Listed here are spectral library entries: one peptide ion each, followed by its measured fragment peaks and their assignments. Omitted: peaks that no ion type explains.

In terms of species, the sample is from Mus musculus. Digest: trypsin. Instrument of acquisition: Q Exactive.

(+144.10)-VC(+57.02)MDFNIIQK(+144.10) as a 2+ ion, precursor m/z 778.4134
120.081	31	imm. F
145.109	100	intact tag
216.183	11	a1
244.178	8	b1
291.215	91	y1
377.146	9	internal-DFN
401.263	9	y2-H2O
402.247	18	y2-NH3
404.208	10	b2
407.104	9	internal-C(+57.02)MD
419.273	11	y2
532.357	13	y3
650.277	24	b4
911.390	14	b6
1024.473	11	b7
Certainty: 99%

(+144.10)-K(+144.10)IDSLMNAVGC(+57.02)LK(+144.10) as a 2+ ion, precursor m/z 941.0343
133.043	6	imm. C(cam)
145.109	55	intact tag
291.215	100	y1
317.128	8	internal-MNA
404.299	43	y2
417.306	24	b1
502.395	11	a2
530.390	14	b2
545.812	25	b7^2
564.330	23	y3
581.330	15	b8^2
621.351	81	y4
645.418	74	b3
704.455	10	a4
714.440	25	b4-H2O
720.420	27	y5
732.450	21	b4
791.458	18	y6
817.539	17	a5
827.524	18	b5-H2O
845.534	25	b5
905.500	16	y7
976.576	17	b6
1036.540	14	y8
1090.618	40	b7
1161.654	26	b8
1236.656	12	y10
1260.721	8	b9
Certainty: 99%

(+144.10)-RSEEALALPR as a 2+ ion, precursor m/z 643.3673
145.109	72	intact tag
158.092	16	y1-NH3
175.119	100	y1
255.145	43	y2-NH3
272.171	51	y2
385.254	10	y3
415.727	16	b6^2
634.363	13	prec-H2O^2
634.859	40	prec-NH3^2
640.413	11	y6
873.488	10	a7
898.500	11	y8
901.488	39	b7
985.528	30	y9
986.567	25	a8
1014.565	16	b8
Certainty: 99%